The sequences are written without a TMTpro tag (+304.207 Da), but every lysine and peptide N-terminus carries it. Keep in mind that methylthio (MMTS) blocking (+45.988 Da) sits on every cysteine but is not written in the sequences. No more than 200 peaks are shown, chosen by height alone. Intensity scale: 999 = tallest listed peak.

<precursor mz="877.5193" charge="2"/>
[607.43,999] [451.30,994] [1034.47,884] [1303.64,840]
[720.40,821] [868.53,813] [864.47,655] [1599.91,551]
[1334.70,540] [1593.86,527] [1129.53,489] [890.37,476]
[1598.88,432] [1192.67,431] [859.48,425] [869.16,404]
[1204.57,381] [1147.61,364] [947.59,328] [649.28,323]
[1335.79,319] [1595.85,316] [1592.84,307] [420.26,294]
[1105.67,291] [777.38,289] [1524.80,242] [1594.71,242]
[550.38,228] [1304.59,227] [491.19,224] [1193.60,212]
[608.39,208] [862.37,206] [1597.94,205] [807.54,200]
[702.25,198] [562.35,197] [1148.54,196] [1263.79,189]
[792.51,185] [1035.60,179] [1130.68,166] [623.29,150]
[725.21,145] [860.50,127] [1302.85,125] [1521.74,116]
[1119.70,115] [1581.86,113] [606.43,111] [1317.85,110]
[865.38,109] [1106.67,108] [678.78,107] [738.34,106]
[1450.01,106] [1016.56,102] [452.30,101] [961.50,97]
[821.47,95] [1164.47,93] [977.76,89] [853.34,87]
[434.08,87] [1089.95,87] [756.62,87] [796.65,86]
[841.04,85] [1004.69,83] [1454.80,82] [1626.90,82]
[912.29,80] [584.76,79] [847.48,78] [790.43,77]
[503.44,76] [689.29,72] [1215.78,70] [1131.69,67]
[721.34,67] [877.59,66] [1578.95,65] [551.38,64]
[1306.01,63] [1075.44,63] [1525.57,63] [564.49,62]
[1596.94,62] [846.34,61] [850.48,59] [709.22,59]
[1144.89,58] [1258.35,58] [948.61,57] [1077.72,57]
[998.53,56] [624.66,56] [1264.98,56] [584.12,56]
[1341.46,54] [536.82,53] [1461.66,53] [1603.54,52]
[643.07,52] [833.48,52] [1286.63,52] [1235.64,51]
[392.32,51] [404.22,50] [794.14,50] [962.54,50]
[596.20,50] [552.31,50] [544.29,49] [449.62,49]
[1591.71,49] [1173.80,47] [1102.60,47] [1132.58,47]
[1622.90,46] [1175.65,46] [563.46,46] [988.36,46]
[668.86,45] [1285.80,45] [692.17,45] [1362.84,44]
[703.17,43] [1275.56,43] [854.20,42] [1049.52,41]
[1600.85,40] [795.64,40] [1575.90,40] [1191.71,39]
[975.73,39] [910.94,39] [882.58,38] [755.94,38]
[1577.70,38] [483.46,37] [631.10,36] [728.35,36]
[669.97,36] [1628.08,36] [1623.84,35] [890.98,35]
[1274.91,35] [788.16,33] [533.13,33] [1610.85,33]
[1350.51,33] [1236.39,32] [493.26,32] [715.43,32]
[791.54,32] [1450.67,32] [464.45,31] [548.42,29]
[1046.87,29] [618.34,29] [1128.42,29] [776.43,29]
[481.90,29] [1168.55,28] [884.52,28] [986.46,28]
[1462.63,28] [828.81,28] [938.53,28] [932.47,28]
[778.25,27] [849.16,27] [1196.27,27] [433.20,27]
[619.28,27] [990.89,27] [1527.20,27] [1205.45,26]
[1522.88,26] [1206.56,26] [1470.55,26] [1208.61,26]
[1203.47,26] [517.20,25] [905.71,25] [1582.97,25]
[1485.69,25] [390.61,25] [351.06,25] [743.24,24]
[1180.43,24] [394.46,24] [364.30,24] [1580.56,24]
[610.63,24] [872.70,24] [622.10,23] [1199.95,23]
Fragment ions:
m/z 451.30: y(1) +K
m/z 550.38: y(2) +V
m/z 607.43: y(3) +G
m/z 720.40: y(4) +I
m/z 807.54: y(5) +S
m/z 864.47: y(6) +G
m/z 1105.67: y(9) +AGL
m/z 1192.67: y(10) +S
m/z 1263.79: y(11) +A
m/z 1334.70: y(12) +A
m/z 420.26: b(1) +D
m/z 491.19: b(2) +A
m/z 562.35: b(3) +A
m/z 649.28: b(4) +S
m/z 777.38: b(6) +AG
m/z 890.37: b(7) +L
m/z 947.59: b(8) +G
m/z 1147.61: b(10) +SI
m/z 1204.57: b(11) +G
m/z 1303.64: b(12) +V
m/z 790.43: y(5)-NH3
m/z 847.48: y(6)-NH3
m/z 1175.65: y(10)-NH3
m/z 702.25: b(5)-H2O
m/z 1129.53: b(10)-H2O
m/z 1016.56: y(8)-H2O or b(9)-H2O
m/z 1034.47: b(9) or y(8)
m/z 868.53: p-H2O^2
m/z 452.30: y(1) isotope
m/z 551.38: y(2) isotope
m/z 563.46: b(3) isotope
m/z 608.39: y(3) isotope
m/z 703.17: b(5)-H2O isotope
m/z 721.34: y(4) isotope
m/z 778.25: b(6) isotope
m/z 791.54: y(5)-NH3 isotope
m/z 865.38: y(6) isotope
m/z 948.61: b(8) isotope
m/z 1106.67: y(9) isotope
m/z 1130.68: b(10)-H2O isotope
m/z 1148.54: b(10) isotope
m/z 1193.60: y(10) isotope
m/z 1205.45: b(11) isotope
m/z 1264.98: y(11) isotope
m/z 1304.59: b(12) isotope
m/z 1335.79: y(12) isotope
Proposed sequence: DAASAGLGSIGVK, 99%
Elemental formula: C64[13C]14H134N16[15N]4O24 | Calculated monoisotopic mass: 1753.0231 Da | Mass error: +0.5 ppm | Bonds covered: 11 of 12 | Protein match: Splicing factor, arginine/serine-rich 19 (SCAF1, Q9H7N4) | Position in protein: 853-865 | Protein's organism: Homo sapiens | Order not fixed by the main ion series: A5-G6

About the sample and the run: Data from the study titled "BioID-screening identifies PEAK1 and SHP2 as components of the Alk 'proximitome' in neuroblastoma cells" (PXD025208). Organism of origin: Homo sapiens. Experimental condition: strain: neuroblastoma cell line expressing inducible ALK-BirA*; material: cells; extract: streptavidin pull-down of biotinylated proteins. Digestion of the proteins employed trypsin. Setup: Orbitrap Fusion Lumos, CID. Expect fragment mass errors of up to 0.5 m/z.